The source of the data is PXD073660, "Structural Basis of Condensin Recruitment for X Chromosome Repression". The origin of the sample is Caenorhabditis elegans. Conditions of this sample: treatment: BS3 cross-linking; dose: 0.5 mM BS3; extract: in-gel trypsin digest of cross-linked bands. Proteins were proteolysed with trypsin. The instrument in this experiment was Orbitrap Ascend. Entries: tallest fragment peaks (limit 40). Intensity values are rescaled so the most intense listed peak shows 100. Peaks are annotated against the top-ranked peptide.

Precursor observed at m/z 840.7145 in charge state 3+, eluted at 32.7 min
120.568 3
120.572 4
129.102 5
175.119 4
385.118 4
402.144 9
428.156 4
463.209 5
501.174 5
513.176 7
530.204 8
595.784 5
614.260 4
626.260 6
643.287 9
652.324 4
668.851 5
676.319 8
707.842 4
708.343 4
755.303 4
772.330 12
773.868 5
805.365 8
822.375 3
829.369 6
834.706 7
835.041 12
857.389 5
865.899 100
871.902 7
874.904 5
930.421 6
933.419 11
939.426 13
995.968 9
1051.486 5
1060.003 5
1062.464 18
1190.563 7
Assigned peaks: nothing assigned
Proposed sequence: unassigned
Measured neutral mass: 2519.122 Da